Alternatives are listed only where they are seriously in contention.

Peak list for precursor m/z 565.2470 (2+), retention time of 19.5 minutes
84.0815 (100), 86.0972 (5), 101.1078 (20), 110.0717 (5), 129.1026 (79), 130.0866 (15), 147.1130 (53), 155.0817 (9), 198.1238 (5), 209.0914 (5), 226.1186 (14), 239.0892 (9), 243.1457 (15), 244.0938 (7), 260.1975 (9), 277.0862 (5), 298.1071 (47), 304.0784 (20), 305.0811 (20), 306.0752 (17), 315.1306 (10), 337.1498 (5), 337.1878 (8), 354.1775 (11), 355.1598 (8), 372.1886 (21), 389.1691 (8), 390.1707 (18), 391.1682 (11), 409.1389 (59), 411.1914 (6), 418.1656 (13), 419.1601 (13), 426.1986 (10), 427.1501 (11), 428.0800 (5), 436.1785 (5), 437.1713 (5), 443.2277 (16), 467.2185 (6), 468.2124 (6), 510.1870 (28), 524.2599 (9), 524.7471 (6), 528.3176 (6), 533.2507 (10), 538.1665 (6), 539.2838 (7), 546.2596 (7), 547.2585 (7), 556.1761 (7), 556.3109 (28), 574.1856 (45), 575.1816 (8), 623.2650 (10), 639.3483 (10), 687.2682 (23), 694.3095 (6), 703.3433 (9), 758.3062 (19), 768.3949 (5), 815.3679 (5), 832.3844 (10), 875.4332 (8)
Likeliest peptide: KNEALM[+15.9949]EC[+47.9847]K
Confidence: very likely, 90%
Close rivals: none
PTMs: oxidation on M6 and trioxidation on C8
Molecular formula: C43H76N12O19S2
Calculated mass: 1128.4791 Da
Error: +0.3 ppm
Share of listed intensity explained: 75%
Bond coverage: 7 of 8
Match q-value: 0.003
Species: Homo sapiens
Observed mass: 1128.479 Da
Annotation:
| m/z | ion |
|---|---|
| 84.0815 | imm K-NH3 |
| 86.0972 | imm L/I |
| 101.1078 | a1 |
| 129.1026 | y1-H2O |
| 130.0866 | y1-NH3 |
| 147.1130 | y1 |
| 226.1186 | b2-NH3 |
| 243.1457 | b2 |
| 244.0938 | int(NE) |
| 277.0862 | int(M[+15.9949]E) |
| 298.1071 | y2 |
| 315.1306 | int(NEA) |
| 354.1775 | b3-H2O |
| 355.1598 | b3-NH3 |
| 372.1886 | b3 |
| 390.1707 | int(LM[+15.9949]E) |
| 409.1389 | y3-H2O |
| 426.1986 | b4-NH3 |
| 427.1501 | y3 |
| 428.0800 | int(M[+15.9949]EC[+47.9847]) |
| 443.2277 | b4 |
| 510.1870 | y4-CH4SO |
| 528.3176 | a5 |
| 533.2507 | parent-CH4SO++ |
| 539.2838 | b5-NH3 |
| 556.1761 | y4-H2O |
| 556.3109 | b5 |
| 574.1856 | y4 |
| 639.3483 | b6-CH4SO |
| 687.2682 | y5 |
| 694.3095 | y6-CH4SO |
| 703.3433 | b6 |
| 758.3062 | y6 |
| 768.3949 | b7-CH4SO |
| 815.3679 | b7-NH3 |
| 832.3844 | b7 |

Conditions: The material is from Homo sapiens. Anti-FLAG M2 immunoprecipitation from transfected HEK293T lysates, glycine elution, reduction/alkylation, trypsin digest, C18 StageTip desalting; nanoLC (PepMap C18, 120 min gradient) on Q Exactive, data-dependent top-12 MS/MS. Sample conditions: strain: HEK293T; material: cells (anti-FLAG immunoprecipitate); time: 48 h after transfection. Peptides were produced with trypsin as the protease. Recorded with HCD fragmentation (instrument: Q Exactive).